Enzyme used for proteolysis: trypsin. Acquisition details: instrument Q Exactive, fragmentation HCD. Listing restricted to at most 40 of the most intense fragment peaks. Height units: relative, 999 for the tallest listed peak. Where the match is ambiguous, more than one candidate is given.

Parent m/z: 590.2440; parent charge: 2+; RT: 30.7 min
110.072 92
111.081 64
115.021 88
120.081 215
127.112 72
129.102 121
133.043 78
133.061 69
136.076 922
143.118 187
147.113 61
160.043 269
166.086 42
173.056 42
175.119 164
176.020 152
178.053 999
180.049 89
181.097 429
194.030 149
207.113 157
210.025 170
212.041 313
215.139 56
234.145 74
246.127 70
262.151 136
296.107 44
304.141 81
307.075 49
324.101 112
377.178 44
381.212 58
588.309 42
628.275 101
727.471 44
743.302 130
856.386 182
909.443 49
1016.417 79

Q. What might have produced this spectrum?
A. YC(+57.02)LDSC(+57.02)FSK
Assignment confidence: very high, 99%

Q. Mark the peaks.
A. y1 = 147.113; y2 = 234.145; y3 = 381.212; y5 = 628.275; y6 = 743.302; y7 = 856.386; y8 = 1016.417; b2 = 324.101; y1-H2O = 129.102; a2 = 296.107; Imm-F = 120.081; Imm-C(cam) = 133.043; Imm-Y = 136.076

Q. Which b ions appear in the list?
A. b2.

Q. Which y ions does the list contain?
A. y1, y2, y3, y5, y6, y7 and y8.

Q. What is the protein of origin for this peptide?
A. WSC domain-containing protein (A0A1I8IVY3), residues 164 to 172 (shared; other genes: 2).

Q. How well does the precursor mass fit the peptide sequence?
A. We calculate m/z 590.2441, so the error is -0.2 ppm.